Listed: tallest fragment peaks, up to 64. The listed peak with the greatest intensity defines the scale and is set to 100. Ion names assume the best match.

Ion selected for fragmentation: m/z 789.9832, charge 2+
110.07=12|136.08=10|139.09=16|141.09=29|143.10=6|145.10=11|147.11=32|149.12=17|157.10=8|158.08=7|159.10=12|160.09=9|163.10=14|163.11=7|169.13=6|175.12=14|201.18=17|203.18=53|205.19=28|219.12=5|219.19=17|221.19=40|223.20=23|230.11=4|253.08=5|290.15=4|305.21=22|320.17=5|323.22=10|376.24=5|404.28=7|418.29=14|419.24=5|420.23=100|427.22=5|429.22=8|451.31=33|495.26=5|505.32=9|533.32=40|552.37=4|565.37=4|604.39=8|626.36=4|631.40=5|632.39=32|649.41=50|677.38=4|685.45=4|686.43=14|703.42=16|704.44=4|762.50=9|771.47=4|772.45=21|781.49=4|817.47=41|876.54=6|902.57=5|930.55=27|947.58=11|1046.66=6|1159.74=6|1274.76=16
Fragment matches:
y1: 451.31
y2: 552.37
y3: 649.41
y4: 762.50
y5: 876.54
y6: 947.58
y7: 1046.66
y8: 1159.74
b1: 420.23
b2: 533.32
b3: 632.39
b4: 703.42
b5: 817.47
b6: 930.55
y3-H2O: 631.40
a2: 505.32
a3: 604.39
precursor-NH3^2+: 781.49
Call: (itraq8)-DIVANLPTK(itraq8)
P(correct): 99%
PTMs: an iTRAQ 8-plex tag on the N-terminus and an iTRAQ 8-plex tag on K9
Precursor mass error: -5.3 ppm
Share of listed intensity explained: 42%
Observed mass: 1577.952 Da
Residues the ladder does not order: none

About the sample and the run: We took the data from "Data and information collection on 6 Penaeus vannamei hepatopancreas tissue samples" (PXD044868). The sample originates from Penaeus vannamei. Experimental condition: material: hepatopancreas; treatment: white spot syndrome virus infection; time: 12 h post infection. Cleaved with trypsin. Instrument = Q Exactive HF.